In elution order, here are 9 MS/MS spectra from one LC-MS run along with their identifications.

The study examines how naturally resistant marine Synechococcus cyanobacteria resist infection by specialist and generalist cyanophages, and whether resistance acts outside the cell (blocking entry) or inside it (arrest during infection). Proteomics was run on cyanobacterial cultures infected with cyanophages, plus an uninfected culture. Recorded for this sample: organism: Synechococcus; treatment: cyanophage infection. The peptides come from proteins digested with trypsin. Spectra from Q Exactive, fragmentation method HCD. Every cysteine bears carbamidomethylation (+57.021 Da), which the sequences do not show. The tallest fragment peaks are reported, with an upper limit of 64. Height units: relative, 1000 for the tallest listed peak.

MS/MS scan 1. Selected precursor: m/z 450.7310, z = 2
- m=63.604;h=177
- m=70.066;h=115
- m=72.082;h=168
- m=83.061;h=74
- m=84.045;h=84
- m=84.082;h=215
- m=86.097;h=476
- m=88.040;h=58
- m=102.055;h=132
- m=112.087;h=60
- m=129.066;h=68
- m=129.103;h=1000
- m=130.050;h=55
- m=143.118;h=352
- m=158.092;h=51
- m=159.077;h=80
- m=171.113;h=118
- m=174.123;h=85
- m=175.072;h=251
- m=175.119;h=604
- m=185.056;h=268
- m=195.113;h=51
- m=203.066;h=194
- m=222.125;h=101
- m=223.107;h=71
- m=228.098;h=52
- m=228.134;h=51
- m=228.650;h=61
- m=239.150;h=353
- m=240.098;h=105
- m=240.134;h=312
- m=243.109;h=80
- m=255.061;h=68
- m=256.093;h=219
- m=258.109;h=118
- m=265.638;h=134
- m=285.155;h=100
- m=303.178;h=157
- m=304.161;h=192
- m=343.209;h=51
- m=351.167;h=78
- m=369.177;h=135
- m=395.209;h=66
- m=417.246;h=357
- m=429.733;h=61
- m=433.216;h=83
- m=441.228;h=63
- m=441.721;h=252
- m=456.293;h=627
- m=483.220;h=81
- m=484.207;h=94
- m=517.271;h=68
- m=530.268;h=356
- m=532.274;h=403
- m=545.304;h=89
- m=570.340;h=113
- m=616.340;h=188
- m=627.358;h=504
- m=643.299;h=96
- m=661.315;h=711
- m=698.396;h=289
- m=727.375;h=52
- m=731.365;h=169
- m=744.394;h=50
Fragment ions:
175.119: y(1)+
456.293: y(4)+
228.650: y(4)++
570.340: y(5)+
627.358: y(6)+
698.396: y(7)+
203.066: b(2)+
158.092: y(1)-NH3+
185.056: b(2)-H2O+
256.093: b(3)-H2O+
88.040: a(1)+
175.072: a(2)+
441.721: precursor-H2O++
243.109: AGN internal
70.066: imm(P)
86.097: imm(L/I)
112.087: imm(R-NH3)
Top candidate: DSAGNPALR (very high)

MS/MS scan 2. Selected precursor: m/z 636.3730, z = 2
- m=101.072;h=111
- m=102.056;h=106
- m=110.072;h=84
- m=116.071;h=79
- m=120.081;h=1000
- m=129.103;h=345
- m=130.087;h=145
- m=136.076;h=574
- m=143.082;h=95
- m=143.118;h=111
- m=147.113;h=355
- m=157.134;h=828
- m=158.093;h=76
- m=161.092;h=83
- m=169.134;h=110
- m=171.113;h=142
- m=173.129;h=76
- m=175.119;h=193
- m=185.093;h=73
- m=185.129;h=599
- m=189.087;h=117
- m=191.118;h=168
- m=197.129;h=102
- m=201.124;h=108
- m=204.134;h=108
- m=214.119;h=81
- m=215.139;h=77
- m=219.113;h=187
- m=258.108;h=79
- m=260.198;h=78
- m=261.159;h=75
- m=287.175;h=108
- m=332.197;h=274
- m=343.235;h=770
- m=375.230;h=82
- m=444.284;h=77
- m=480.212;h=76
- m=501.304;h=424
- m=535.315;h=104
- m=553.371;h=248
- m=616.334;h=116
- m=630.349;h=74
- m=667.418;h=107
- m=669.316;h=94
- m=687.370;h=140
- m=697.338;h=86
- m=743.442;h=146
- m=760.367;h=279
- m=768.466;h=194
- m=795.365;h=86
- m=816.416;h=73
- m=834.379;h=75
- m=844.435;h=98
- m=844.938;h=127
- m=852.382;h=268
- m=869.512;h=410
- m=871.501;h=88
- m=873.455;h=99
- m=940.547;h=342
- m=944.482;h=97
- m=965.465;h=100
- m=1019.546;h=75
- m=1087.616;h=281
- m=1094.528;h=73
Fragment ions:
147.113: y(1)+
343.235: y(3)+
553.371: y(5)+
667.418: y(6)+
768.466: y(7)+
869.512: y(8)+
940.547: y(9)+
1087.616: y(10)+
185.129: b(2)+
332.197: b(3)+
129.103: y(1)-H2O+
130.087: y(1)-NH3+
157.134: a(2)+
169.134: PV-CO internal
191.118: FA-CO internal
197.129: PV internal
219.113: FA internal
261.159: LF internal
120.081: imm(F)
Top candidate: ALFATTNPIPVK (very high)

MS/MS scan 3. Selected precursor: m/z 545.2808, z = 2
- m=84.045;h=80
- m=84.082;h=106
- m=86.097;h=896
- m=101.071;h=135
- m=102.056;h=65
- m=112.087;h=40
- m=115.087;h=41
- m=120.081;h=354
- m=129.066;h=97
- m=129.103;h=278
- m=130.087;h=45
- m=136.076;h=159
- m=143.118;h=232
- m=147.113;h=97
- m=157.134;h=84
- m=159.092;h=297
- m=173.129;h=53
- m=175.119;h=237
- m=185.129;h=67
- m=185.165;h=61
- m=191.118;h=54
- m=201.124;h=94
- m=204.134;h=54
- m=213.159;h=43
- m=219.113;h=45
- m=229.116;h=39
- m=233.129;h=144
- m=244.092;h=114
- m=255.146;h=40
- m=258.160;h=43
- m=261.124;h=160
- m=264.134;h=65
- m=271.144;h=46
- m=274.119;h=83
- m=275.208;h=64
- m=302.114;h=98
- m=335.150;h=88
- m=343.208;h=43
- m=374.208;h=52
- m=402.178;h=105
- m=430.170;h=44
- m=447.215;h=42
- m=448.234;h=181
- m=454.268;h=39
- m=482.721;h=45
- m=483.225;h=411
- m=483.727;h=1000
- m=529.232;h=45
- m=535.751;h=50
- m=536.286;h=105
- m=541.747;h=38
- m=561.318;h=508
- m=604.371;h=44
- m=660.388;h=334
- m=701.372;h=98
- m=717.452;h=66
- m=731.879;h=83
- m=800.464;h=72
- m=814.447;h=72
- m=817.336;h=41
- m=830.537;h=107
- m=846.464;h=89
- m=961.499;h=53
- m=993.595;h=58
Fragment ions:
175.119: y(1)+
335.150: y(2)+
448.234: y(3)+
561.318: y(4)+
660.388: y(5)+
846.464: y(6)+
961.499: y(7)+
129.066: b(2)+
244.092: b(3)+
430.170: b(4)+
101.071: a(2)+
402.178: a(4)+
86.097: imm(L/I)
112.087: imm(R-NH3)
159.092: imm(W)
Top candidate: GADWVLICR (very high)

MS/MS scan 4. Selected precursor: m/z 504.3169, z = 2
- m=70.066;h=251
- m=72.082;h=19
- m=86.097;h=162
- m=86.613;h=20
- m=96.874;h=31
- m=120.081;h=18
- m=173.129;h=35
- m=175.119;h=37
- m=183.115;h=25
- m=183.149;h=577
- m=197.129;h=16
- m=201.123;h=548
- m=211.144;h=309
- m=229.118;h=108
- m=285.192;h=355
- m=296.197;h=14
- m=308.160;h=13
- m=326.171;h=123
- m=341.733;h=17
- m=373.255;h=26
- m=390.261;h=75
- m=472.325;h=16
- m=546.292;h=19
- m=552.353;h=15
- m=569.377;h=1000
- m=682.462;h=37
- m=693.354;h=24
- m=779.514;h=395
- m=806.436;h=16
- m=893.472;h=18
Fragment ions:
175.119: y(1)+
373.255: y(3)+
472.325: y(4)+
569.377: y(5)+
285.192: y(5)++
682.462: y(6)+
341.733: y(6)++
779.514: y(7)+
390.261: y(7)++
229.118: b(2)+
326.171: b(3)+
552.353: y(5)-NH3+
308.160: b(3)-H2O+
201.123: a(2)+
183.149: LP-CO internal
197.129: PV internal
211.144: LP internal
296.197: PVV internal
70.066: imm(P)
72.082: imm(V)
86.097: imm(L/I)
Top candidate: DLPIPVVVR (very high)
Likely co-fragmented peptide: LSLFEIER (2+), giving y(4)+ 546.292, y(5)+ 693.354, y(6)+ 806.436, y(7)+ 893.472

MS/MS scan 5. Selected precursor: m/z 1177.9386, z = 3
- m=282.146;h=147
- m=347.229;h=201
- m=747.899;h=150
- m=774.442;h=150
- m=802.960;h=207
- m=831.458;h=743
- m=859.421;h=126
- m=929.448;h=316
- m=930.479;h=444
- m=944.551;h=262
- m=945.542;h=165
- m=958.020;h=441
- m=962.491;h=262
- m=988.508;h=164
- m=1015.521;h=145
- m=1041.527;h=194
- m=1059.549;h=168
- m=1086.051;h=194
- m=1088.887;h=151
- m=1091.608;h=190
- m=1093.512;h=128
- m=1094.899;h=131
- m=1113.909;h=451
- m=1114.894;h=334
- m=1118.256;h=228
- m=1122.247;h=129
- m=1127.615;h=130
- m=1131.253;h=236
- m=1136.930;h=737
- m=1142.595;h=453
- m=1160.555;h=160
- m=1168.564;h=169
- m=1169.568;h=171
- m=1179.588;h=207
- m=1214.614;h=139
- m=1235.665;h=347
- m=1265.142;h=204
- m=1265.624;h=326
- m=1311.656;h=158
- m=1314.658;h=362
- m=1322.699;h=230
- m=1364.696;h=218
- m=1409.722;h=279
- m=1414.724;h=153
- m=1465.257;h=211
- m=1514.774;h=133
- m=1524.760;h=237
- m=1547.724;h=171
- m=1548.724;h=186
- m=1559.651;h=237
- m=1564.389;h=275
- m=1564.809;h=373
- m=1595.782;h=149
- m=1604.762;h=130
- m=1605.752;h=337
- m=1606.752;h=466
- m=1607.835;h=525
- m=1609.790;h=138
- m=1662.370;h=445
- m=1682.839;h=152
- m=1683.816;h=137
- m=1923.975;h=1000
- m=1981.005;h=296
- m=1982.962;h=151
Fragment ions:
1127.615: y(10)+
1086.051: y(20)++
1214.614: y(23)++
1265.142: y(24)++
1314.658: y(25)++
1414.724: y(27)++
1465.257: y(28)++
1514.774: y(29)++
1607.835: y(31)++
1041.527: y(19)-H2O++
1015.521: b(20)-H2O++
Top candidate: (ac)-M(ox)KSVVTTVVTAADAAGRFPSQNDLEAVQGNIQR (high)

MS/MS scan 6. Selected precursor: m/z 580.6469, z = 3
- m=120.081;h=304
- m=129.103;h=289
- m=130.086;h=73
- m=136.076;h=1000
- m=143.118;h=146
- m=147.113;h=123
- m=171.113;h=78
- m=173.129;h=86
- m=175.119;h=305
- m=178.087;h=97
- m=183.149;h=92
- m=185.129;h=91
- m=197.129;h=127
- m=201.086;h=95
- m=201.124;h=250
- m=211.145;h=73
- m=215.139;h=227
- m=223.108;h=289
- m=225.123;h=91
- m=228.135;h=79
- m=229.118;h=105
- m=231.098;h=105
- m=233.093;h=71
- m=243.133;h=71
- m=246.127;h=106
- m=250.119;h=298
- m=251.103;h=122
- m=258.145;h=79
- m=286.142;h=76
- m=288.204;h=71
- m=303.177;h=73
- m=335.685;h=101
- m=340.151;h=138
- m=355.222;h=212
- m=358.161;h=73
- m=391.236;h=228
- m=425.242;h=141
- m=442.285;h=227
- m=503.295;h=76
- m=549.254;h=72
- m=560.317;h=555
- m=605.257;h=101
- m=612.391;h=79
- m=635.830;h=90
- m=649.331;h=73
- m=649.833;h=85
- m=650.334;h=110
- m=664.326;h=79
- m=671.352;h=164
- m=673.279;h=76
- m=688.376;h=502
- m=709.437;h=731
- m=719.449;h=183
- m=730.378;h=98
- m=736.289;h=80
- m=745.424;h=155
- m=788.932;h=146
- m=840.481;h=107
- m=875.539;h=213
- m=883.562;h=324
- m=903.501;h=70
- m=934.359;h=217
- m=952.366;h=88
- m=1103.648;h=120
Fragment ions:
147.113: y(1)+
391.236: y(3)+
719.449: y(6)+
875.539: y(8)+
1103.648: y(10)+
745.424: y(14)++
788.932: y(15)++
251.103: b(2)+
129.103: y(1)-H2O+
130.086: y(1)-NH3+
233.093: b(2)-H2O+
223.108: a(2)+
286.142: DLG internal
120.081: imm(F)
136.076: imm(Y)
Top candidate: YSGTDIDLGVSLKPFK (high)

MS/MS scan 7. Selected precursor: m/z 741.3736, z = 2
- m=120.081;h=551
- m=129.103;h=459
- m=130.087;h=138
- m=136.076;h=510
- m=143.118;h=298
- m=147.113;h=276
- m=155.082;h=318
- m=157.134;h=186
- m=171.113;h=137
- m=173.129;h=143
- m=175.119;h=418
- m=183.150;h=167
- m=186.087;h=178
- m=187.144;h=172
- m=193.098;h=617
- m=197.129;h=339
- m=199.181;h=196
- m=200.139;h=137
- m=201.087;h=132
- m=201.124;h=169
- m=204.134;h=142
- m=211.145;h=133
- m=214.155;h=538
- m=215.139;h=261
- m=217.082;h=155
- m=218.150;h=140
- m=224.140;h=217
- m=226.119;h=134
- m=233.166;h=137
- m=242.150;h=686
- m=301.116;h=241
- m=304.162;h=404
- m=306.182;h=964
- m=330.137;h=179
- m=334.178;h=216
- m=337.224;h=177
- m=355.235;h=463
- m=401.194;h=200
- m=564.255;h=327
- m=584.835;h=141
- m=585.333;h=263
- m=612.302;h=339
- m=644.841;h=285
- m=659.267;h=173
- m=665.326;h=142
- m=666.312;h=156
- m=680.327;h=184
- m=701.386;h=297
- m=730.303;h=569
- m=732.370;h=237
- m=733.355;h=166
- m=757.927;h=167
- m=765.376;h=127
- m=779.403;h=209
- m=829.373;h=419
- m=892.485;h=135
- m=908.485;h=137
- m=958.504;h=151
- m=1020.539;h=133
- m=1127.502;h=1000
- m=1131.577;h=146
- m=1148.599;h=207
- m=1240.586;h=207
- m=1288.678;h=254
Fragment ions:
175.119: y(1)+
304.162: y(2)+
665.326: y(5)+
1127.502: y(9)+
564.255: y(9)++
1240.586: y(10)+
242.150: b(2)+
355.235: b(3)+
224.140: b(2)-H2O+
337.224: b(3)-H2O+
214.155: a(2)+
732.370: precursor-H2O++
120.081: imm(F)
136.076: imm(Y)
Top candidate: QLLPSYDVFDER (high)

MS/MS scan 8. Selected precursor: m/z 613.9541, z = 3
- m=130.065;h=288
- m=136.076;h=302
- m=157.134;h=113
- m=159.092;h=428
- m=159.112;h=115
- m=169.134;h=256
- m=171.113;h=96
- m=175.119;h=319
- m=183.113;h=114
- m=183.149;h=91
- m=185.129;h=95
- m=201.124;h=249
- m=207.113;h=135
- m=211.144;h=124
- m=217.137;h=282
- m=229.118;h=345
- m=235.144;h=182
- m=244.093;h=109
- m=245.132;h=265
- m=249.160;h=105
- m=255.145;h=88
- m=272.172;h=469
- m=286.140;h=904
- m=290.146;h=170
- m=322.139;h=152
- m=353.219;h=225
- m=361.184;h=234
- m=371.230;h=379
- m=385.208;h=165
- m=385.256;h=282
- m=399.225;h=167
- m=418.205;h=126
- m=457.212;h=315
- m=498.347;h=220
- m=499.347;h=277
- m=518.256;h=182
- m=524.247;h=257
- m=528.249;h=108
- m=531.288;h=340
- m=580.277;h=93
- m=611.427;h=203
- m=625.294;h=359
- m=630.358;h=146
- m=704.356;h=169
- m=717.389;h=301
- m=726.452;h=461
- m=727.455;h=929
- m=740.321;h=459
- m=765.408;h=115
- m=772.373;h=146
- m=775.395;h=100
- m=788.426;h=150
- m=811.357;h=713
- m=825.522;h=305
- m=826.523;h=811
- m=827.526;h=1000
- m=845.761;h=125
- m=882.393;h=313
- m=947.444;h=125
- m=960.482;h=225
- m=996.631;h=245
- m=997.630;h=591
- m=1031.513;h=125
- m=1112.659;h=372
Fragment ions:
175.119: y(1)+
361.184: y(3)+
524.247: y(4)+
625.294: y(5)+
740.321: y(6)+
811.357: y(7)+
882.393: y(8)+
245.132: b(2)+
772.373: b(7)+
217.137: a(2)+
322.139: TYG internal
457.212: PLMD internal
136.076: imm(Y)
159.092: imm(W)
Top candidate: LMAPLMDWAADTYGER (very high)
Likely co-fragmented peptide: LDGLVDLIIPR (2+), giving b(2)+ 229.118, y(2)+ 272.172, b(3)+ 286.140, y(3)+ 385.256, b(4)+ 399.225, y(5)+ 611.427, y(6)+ 726.452, y(7)+ 825.522

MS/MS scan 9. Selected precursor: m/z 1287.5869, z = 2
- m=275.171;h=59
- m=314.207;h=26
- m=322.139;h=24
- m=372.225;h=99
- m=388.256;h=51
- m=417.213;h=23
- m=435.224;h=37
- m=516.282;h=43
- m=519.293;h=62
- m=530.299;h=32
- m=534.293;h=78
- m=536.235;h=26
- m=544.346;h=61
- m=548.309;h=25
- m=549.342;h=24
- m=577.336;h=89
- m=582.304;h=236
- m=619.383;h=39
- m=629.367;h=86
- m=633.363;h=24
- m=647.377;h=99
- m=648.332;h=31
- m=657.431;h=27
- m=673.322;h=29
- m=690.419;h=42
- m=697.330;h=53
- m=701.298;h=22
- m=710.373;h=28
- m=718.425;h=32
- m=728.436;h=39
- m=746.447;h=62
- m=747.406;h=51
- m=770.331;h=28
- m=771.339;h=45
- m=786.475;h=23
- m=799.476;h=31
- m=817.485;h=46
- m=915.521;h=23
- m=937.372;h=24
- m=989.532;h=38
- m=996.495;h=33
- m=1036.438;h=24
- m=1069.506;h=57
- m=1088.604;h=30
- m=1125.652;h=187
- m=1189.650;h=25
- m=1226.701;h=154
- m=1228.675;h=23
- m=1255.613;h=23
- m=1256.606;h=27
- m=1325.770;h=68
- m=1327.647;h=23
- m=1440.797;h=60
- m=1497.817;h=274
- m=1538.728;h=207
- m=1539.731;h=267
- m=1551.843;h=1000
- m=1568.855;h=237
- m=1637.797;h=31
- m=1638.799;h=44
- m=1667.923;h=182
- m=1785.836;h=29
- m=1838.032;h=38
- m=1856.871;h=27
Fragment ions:
582.304: y(4)+
697.330: y(5)+
996.495: y(7)+
1255.613: y(10)+
1538.728: y(13)+
1637.797: y(14)+
937.372: b(9)+
1036.438: b(10)+
701.298: b(7)-H2O+
1069.506: b(11)-CH4SO+
1256.606: y(10)+ isotope
1539.731: y(13)+ isotope
1638.799: y(14)+ isotope
Top candidate: SINASDMAM(ox)VPDASTAWIDPFYR (high); else SINASDM(ox)AMVPDASTAWIDPFYR (very low)
The fragments leave the site open.